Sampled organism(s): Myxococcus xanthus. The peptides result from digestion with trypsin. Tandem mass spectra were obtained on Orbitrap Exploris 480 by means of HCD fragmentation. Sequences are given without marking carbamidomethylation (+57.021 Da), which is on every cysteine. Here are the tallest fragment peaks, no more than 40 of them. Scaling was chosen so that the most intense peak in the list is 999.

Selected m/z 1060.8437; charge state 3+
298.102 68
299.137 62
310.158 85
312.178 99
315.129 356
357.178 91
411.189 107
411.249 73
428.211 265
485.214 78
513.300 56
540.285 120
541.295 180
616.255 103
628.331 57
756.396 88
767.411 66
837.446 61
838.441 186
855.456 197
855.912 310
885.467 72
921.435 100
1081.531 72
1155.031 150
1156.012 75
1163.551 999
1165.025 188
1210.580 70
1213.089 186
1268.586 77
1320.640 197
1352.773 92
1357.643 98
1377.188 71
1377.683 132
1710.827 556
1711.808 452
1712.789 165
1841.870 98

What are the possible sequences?
* ANELLSQVPNSWMPQQFENEANIEVHR - high

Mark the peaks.
| m/z | ion |
|---|---|
| 1163.55 | y19(2+) |
| 1710.83 | y14 |
| 315.13 | b3 |
| 855.91 | y14(2+) |
| 428.21 | b4 |
| 1320.64 | y22(2+) |
| 855.46 | b8 |
| 838.44 | y7 |
| 1213.09 | y20(2+) |
| 541.30 | b5 |
| 1155.03 | y19-17(2+) |
| 540.29 | y4 |
| 411.19 | b4-17 |
| 616.26 | int(PNSWM) |
| 921.44 | y15(2+) |
| 312.18 | y2 |
| 1841.87 | y15 |
| 1357.64 | y11 |
| 357.18 | int(NEL) |
| 756.40 | b7 |
| 485.21 | int(PNSW) |
| 1268.59 | y21-17(2+) |
| 411.25 | y3 |
| 1081.53 | y9 |
| 1210.58 | y10 |
| 298.10 | b3-17 |
| 767.41 | y6 |
| 299.14 | int(PNS) |
| 837.45 | b8-18 |
| 628.33 | b6 |
| 513.30 | a5 |

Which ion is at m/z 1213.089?
That's y20(2+) at m/z 1213.089, in other words the last 20 residues (VPNSWMPQQFENEANIEVHR), charge 2+.

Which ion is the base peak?
The signal at m/z 1163.551 is annotated y19(2+): the last 19 residues (PNSWMPQQFENEANIEVHR), charge 2+.